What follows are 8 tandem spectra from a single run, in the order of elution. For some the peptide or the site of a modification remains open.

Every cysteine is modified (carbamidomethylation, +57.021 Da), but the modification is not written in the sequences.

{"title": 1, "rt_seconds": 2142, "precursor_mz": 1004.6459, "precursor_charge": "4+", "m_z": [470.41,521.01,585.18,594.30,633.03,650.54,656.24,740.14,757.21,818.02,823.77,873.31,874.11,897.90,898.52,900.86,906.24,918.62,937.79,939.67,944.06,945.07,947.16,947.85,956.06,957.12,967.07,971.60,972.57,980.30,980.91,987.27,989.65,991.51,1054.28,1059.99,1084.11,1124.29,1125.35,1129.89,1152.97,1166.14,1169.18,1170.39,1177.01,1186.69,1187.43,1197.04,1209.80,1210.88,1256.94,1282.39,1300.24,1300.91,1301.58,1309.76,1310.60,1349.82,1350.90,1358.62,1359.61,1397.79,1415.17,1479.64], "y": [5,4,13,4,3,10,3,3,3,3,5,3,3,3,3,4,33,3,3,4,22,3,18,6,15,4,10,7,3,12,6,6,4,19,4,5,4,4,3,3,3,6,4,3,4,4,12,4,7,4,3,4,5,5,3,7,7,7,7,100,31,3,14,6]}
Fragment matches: 1358.62 y23++, 906.24 y23+++, 944.06 y24+++, 1415.17 y24++, 980.30 prec-H3PO4++++, 1187.43 b11+, 1059.99 y17++, 1397.79 b13+, 1152.97 y19++
Likeliest peptide: QADVADQQTTELPAENGETENQS[+79.9663]PAS[+79.9663]EEEKEAKS[+79.9663]D
Reliability: likely, 80%
Could also be: none of these, unlikely, 20%

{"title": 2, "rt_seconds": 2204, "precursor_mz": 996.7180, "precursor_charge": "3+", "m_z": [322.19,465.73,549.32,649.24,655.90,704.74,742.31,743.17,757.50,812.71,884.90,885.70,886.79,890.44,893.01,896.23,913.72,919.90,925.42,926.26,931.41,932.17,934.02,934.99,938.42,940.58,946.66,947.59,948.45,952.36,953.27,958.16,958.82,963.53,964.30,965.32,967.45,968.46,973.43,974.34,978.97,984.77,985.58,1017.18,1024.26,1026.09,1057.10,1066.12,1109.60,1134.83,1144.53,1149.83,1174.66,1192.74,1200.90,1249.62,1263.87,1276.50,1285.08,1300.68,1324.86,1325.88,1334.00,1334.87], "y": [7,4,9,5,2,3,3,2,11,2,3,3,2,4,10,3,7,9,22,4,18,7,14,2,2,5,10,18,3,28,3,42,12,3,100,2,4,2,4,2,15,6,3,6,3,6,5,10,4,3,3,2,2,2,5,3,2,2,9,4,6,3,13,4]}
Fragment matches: 964.30 prec-H3PO4+++, 958.16 y25-H2O+++ or y25-NH3+++, 931.41 y25-H3PO4+++, 934.02 y16++, 1334.00 b24++, 757.50 y13++, 946.66 b17++, 893.01 y24-H3PO4+++, 1066.12 y18++, 1285.08 b24-H3PO4++, 549.32 y9++, 322.19 y2+, 1300.68 y22++, 1249.62 b12-H3PO4+, 884.90 y16-H3PO4++, 1024.26 b10-H3PO4+, 1276.50 b23++
Likeliest peptide: VDSSTNSS[+79.9663]PS[+79.9663]PQQSESLS[+79.9663]PAHTSDFR
Reliability: likely, 80%
Could also be: VDSSTNSS[+79.9663]PS[+79.9663]PQQSES[+79.9663]LSPAHTSDFR, unlikely, 5%; none of these, unlikely, 15%
The site of the modification is ambiguous.
From protein: B-cell CLL/lymphoma 7 protein family member B (Bcl7b, Q921K9)
Protein positions: 105-130

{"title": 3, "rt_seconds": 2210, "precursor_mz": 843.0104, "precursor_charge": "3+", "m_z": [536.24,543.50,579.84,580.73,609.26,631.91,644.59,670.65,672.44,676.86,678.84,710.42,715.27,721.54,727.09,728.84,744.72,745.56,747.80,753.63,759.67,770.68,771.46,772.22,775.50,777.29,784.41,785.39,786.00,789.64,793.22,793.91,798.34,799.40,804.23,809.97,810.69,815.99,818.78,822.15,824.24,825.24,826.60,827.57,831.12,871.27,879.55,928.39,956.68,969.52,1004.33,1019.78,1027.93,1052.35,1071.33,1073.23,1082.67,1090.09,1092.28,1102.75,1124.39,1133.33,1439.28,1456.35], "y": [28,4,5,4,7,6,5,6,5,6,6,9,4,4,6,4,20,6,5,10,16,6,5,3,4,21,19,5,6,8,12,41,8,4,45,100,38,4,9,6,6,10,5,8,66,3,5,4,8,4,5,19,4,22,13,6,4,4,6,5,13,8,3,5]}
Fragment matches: 809.97 prec-H3PO4+++, 536.24 y9++, 777.29 b13++, 759.67 y19+++, 1071.33 y9+, 710.42 y6+, 818.78 b14-H2O++, 678.84 y12++, 1004.33 b8+, 579.84 y10++, 543.50 y5+, 775.50 y7-H3PO4+, 1090.09 y19-H3PO4++
Likeliest peptide: YSPTS[+79.9663]PKYS[+79.9663]PTSPTYS[+79.9663]PTTPK
Reliability: unlikely, 35%
Could also be: YS[+79.9663]PTS[+79.9663]PKYSPTSPTYS[+79.9663]PTTPK, unlikely, 35%; YS[+79.9663]PT[+79.9663]SPKYSPTSPTYS[+79.9663]PTTPK, unlikely, 10%; YSPT[+79.9663]SPKYS[+79.9663]PTSPTYS[+79.9663]PTTPK, unlikely, 10%
The site of the modification is ambiguous.
From protein: DNA-directed RNA polymerase II subunit RPB1 (Polr2a, P08775)
Protein positions: 1867-1887

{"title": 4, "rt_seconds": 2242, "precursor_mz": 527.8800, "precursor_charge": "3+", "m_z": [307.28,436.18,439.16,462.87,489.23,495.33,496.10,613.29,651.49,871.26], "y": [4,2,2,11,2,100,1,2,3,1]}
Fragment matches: 495.33 prec-H3PO4+++, 307.28 y5++, 651.49 y10++, 613.29 y5+, 436.18 b7-H3PO4++, 871.26 b7-H3PO4+
Likeliest peptide: S[+79.9663]LSRT[+79.9663]PS[+79.9663]PPPFR
Reliability: possible, 40%
Could also be: S[+79.9663]LS[+79.9663]RTPS[+79.9663]PPPFR, unlikely, 20%; SLS[+79.9663]RT[+79.9663]PS[+79.9663]PPPFR, unlikely, 10%; none of these, unlikely, 30%
The site of the modification is ambiguous.

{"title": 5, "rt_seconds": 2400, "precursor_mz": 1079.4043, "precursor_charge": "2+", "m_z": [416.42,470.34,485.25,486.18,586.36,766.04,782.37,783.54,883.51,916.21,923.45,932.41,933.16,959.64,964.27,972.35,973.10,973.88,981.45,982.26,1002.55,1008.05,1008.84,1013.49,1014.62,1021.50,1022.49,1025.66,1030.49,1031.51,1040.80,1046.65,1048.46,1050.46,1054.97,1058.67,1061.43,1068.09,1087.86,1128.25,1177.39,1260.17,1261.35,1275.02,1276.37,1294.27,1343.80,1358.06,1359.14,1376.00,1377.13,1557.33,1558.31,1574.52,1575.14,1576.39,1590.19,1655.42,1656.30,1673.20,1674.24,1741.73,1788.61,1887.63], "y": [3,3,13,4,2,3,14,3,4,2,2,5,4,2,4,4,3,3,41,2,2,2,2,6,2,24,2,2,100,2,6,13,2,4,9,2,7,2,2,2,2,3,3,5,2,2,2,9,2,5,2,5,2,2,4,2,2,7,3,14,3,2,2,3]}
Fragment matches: 1030.49 prec-H3PO4++, 1673.20 b13+, 782.37 y7+, 485.25 y4+, 1358.06 b10-H2O+, 1655.42 b13-H2O+, 1557.33 b12-NH3+, 1376.00 b10+, 1275.02 b9+, 486.18 y4+ isotope, 883.51 y8+, 1575.14 b13-H3PO4+, 783.54 y7+ isotope, 1674.24 b13+ isotope, 766.04 b6-H3PO4+, 1558.31 b12-NH3+ isotope, 1177.39 b9-H3PO4+, 1377.13 b10+ isotope, 1788.61 y15-H3PO4+
Likeliest peptide: RDS[+79.9663]ES[+79.9663]ES[+79.9663]DETPTVPQLK
Reliability: probable, 90%
Could also be: none in contention
Modified residues: phosphorylation on S3, phosphorylation on S5 and phosphorylation on S7
Elemental formula: C78H131N22O43P3
Bonds covered: 3 of 16
From protein: H/ACA ribonucleoprotein complex subunit DKC1 (Dkc1, Q9ESX5)
Protein positions: 449-465

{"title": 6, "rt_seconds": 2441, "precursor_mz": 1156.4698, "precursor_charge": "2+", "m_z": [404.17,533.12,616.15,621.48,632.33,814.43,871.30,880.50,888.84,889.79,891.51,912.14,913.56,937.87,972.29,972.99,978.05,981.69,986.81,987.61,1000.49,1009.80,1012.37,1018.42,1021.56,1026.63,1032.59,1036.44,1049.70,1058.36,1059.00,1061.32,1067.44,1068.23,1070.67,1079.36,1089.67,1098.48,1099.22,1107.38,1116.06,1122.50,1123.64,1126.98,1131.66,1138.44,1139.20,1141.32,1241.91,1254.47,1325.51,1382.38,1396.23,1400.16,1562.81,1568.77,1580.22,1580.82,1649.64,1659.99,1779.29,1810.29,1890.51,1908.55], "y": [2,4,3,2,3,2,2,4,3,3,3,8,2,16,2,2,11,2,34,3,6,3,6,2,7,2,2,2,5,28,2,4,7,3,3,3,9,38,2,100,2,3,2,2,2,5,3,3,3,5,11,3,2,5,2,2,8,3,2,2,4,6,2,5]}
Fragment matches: 1107.38 prec-H3PO4++, 986.81 y17++, 1058.36 b10+, 937.87 y17-H3PO4++, 978.05 y17-H2O++, 1325.51 y11+, 912.14 y7+, 1021.56 y18-H3PO4++, 1254.47 y10+, 1908.55 b17+, 533.12 y4+, 632.33 y5+, 1382.38 b13-H2O+, 1141.32 y9+, 814.43 y7-H3PO4+, 404.17 y3+, 1890.51 b17-H2O+, 1649.64 y15-H3PO4+
Likeliest peptide: ATS[+79.9663]PKS[+79.9663]PSAALNDS[+79.9663]LVECPK
Reliability: probable, 90%
Could also be: none in contention
Modified residues: phosphorylation on S3, phosphorylation on S6 and phosphorylation on S14
Elemental formula: C87H149N24O41P3S
Bonds covered: 8 of 19
From protein: Centrosomal protein of 55 kDa (Cep55, Q8BT07)
Protein positions: 421-440

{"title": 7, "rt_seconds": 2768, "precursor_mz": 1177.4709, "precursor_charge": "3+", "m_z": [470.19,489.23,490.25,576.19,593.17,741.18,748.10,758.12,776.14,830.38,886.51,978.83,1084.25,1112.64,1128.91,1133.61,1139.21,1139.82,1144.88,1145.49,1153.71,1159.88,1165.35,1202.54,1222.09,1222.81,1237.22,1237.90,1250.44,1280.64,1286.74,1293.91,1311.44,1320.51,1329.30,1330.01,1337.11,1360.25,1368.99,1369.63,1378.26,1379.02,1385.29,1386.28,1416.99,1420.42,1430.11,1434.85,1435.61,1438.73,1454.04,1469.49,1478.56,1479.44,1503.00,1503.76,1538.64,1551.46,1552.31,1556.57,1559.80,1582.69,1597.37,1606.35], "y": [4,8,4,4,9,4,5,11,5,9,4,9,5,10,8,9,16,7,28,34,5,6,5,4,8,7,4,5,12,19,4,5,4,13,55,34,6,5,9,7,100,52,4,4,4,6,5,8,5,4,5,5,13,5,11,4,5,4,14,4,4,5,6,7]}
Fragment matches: 1378.26 y27++, 1329.30 y26++, 1145.49 b13+, 1144.88 prec-H3PO4+++, 1280.64 y26-H3PO4++, 1478.56 y29++, 1320.51 y12+, 1250.44 y24++, 758.12 y20+++, 1503.00 y30-H3PO4++, 1368.99 y27-H2O++, 830.38 y8+, 489.23 y5+, 1222.09 y23++, 1084.25 y10+, 1237.22 y25-H3PO4++, 576.19 b6+, 1202.54 b14+
Likeliest peptide: AAQSAFSIPSAGGGGGPYGS[+79.9663]QDS[+79.9663]VHSS[+79.9663]PEDSVGAR
Reliability: unlikely, 25%
Could also be: AAQSAFSIPSAGGGGGPYGSQDS[+79.9663]VHS[+79.9663]S[+79.9663]PEDSVGAR, unlikely, 20%; AAQSAFSIPSAGGGGGPYGS[+79.9663]QDSVHS[+79.9663]S[+79.9663]PEDSVGAR, unlikely, 10%; AAQSAFSIPSAGGGGGPY[+79.9663]GSQDS[+79.9663]VHSS[+79.9663]PEDSVGAR, unlikely, 5%; none of these, possible, 40%
The site of the modification is ambiguous.

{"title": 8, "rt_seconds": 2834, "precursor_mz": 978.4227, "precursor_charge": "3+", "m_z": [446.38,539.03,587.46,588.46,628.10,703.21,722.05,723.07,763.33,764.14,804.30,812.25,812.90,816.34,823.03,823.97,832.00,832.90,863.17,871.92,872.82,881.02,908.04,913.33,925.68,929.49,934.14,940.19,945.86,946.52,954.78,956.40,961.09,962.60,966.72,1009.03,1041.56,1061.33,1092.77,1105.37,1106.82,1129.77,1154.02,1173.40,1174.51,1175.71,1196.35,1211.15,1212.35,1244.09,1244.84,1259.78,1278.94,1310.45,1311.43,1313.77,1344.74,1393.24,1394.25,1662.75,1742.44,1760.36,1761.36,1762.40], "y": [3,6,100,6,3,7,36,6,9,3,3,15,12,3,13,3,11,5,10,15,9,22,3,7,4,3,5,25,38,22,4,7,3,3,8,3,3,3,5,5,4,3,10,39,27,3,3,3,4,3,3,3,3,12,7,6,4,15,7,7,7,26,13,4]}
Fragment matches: 587.46 y10++, 1173.40 y10+, 945.86 prec-H3PO4+++, 722.05 y13++, 1174.51 y10+ isotope, 1760.36 b16+, 881.02 b16++, 812.25 y14++, 1393.24 b13-H3PO4+, 871.92 b16-H2O++, 1761.36 b16+ isotope, 1310.45 b12+, 832.00 b16-H3PO4++, 763.33 y14-H3PO4++, 703.21 y6+, 1742.44 b16-H2O+, 1394.25 b13-H3PO4+ isotope, 1311.43 b12+ isotope, 1212.35 b12-H3PO4+, 1211.15 b11+
Likeliest peptide: S[+79.9663]PLLSAS[+79.9663]HSGNVT[+79.9663]PTAPPYLQESSPR
Reliability: unlikely, 30%
Could also be: S[+79.9663]PLLSASHS[+79.9663]GNVT[+79.9663]PTAPPYLQESSPR, unlikely, 25%; S[+79.9663]PLLS[+79.9663]ASHSGNVT[+79.9663]PTAPPYLQESSPR, unlikely, 20%; none of these, unlikely, 25%
The site of the modification is ambiguous.

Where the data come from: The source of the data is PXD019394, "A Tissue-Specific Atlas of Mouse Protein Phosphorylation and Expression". The sample was sourced from Mus musculus. Part of a tissue atlas of mouse protein expression and phosphorylation across nine tissues. These runs hold brain protein expression profiled by GeLC-MS, with 12 gel slices, and testis phosphoproteome profiled by SCX fractionation and IMAC enrichment, with 12 fractions each injected twice. Recorded for this sample: run type: fraction series; material: testis; extract: phosphopeptides, SCX-IMAC enrichment; fraction: 2. Proteins were proteolysed with trypsin. Setup: LTQ Orbitrap, CID. Fragment masses are of low resolution, good to about 0.5 m/z.